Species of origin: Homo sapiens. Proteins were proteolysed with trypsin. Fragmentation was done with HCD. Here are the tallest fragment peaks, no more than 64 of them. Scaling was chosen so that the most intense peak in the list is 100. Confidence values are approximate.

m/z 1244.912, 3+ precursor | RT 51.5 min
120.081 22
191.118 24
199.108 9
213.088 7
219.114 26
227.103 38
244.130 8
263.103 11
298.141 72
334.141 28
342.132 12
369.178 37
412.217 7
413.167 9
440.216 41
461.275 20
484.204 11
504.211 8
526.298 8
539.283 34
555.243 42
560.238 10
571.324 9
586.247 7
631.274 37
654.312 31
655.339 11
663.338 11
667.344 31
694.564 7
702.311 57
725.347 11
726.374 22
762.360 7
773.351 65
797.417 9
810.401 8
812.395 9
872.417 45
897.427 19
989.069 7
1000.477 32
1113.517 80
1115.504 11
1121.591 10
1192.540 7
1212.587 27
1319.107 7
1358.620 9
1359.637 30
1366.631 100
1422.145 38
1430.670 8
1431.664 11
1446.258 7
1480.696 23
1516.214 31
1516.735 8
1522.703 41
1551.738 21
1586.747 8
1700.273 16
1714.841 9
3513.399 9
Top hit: AFDPEAAAVQPYQDQTYQSVYFVSESFSDAKDK at M+1
Confidence: 0.80
Close rivals: AFDPEAAAVQ[Deamidated]PYQDQTYQSVYFVSESFSDAKDK (0.05)
Protein's organism: Homo sapiens
Measured neutral mass: 3731.714 Da (M+1 peak)
Ion assignments (top candidate):
* 120.081 = immonium F
* 191.118 = a2
* 199.108 = internal PE-CO
* 213.088 = internal DP
* 219.114 = b2
* 227.103 = internal PE
* 244.130 = y2-H2O
* 263.103 = internal FD
* 298.141 = internal PEA
* 334.141 = b3
* 342.132 = internal DPE
* 369.178 = internal PEAA
* 413.167 = internal DPEA
* 440.216 = y8-H2O++
* 461.275 = y4
* 504.211 = internal PYQD
* 539.283 = internal PEAAAV
* 560.238 = b5
* 631.274 = b6
* 663.338 = y6
* 702.311 = b7
* 773.351 = b8
* 810.401 = y7
* 872.417 = b9
* 897.427 = y8
* 1000.477 = b10
* 1113.517 = y10
* 1212.587 = y11
* 1359.637 = y12
* 1366.631 = y23++
* 1422.145 = y24-NH3++
* 1430.670 = y24++
* 1522.703 = y13
* 1586.747 = y28++